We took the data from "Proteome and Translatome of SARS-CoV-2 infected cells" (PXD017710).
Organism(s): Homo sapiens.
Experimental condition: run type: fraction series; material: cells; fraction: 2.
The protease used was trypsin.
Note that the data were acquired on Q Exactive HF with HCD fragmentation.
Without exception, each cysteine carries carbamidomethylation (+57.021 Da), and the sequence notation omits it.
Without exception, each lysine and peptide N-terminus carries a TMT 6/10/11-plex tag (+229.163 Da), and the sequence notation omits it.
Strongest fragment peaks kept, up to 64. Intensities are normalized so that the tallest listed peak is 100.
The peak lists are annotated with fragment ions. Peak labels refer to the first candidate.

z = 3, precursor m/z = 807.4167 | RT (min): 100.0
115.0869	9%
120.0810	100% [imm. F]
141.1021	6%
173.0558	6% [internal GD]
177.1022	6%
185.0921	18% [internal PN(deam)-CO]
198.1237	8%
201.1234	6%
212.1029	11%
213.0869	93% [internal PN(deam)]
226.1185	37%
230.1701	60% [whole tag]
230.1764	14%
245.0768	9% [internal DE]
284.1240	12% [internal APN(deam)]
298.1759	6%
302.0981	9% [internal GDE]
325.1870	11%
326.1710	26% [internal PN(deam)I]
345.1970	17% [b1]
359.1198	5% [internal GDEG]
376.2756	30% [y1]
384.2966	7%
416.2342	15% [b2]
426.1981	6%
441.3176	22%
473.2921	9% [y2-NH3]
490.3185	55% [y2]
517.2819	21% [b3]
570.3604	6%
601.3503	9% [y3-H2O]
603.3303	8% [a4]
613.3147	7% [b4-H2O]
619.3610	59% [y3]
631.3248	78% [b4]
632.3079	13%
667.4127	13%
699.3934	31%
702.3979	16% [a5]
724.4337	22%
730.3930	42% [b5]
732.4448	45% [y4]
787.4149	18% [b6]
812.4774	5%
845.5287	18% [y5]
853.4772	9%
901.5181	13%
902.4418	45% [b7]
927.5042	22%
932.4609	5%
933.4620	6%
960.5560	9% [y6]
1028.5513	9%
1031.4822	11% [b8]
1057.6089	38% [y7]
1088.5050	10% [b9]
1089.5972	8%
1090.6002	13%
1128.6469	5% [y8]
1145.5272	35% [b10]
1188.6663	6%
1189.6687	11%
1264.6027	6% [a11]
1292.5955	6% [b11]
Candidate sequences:
* DATNVGDEGGFAPN(deam)ILENK: 99%
Calculated mass: 2419.2273 Da
Cleavages seen: 18 of 18
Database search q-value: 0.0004
Taxon: Homo sapiens